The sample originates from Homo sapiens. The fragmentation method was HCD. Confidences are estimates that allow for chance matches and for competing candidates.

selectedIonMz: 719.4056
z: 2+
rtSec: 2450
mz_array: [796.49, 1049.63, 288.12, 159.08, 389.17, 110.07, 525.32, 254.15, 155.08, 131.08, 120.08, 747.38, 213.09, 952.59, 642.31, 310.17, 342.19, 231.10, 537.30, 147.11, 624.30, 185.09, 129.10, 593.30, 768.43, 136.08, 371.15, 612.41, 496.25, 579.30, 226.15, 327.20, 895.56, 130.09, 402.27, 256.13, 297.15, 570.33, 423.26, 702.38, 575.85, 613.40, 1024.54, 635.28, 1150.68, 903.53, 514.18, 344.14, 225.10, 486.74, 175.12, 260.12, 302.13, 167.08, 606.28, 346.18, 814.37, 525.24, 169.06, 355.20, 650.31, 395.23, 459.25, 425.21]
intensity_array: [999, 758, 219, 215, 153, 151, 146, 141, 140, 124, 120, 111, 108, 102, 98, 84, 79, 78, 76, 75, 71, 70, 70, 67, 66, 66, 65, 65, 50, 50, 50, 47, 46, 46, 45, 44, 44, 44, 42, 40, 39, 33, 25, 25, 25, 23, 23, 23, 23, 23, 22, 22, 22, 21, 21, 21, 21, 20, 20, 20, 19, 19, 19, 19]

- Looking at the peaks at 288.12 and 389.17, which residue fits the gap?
  With a residue mass of 101.05, threonine (T) matches the gap of 101.05.

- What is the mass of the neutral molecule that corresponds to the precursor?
  Result 1436.797 Da; calc: (m/z − 1.00728) × 2.

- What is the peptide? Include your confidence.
  1) SAETPGVPSPIAALK (prob. 0.90)

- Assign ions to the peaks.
  y8 796.49; y11 1049.63; b3 288.12; b2 159.08; b4 389.17; y11++ 525.32; internal PGV 254.15; internal PG 155.08; a2 131.08; internal ET-H2O 213.09; y10 952.59; b7 642.31; internal ET 231.10; internal PSPIAA 537.30; y1 147.11; b7-H2O 624.30; internal PS 185.09; y1-H2O 129.10; b4-H2O 371.15; y6 612.41; y9 895.56; y1-NH3 130.09; y4 402.27; internal TPG 256.13; y12++ 575.85; y12 1150.68; a3 260.12; internal AET 302.13; internal PS-H2O 167.08; internal TPGV 355.20; internal PSPI 395.23

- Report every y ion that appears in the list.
  y1, y4, y6, y8, y9, y10, y11 and y12.

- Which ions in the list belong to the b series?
  b2, b3, b4 and b7.